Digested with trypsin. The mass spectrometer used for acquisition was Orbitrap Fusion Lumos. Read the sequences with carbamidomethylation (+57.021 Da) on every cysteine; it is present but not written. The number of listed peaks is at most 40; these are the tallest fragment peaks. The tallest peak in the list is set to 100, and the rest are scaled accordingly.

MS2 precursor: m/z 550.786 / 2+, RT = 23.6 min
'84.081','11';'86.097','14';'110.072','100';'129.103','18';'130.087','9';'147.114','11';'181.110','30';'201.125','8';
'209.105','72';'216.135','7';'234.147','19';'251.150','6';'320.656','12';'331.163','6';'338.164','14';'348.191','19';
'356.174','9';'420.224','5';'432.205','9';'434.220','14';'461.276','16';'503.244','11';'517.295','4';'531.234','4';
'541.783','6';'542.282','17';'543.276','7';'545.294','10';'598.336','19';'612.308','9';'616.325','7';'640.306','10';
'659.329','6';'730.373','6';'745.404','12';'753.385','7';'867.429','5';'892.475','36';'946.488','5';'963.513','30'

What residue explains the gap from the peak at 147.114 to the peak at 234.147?
They sit 87.033 apart, and that matches serine (S) (residue mass 87.032).

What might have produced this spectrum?
SIFISSTMSK 0.99

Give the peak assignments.
147.114  y1
234.147  y2
640.306  y6
320.656  y6^2+
753.385  y7
201.125  b2
348.191  b3
461.276  b4
867.429  b8
129.103  y1-H2O
130.087  y1-NH3
216.135  y2-H2O
541.783  prec-H2O^2+
542.282  prec-NH3^2+
84.081  imm. K-NH3
86.097  imm. L/I

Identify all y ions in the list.
y1, y2, y6 and y7.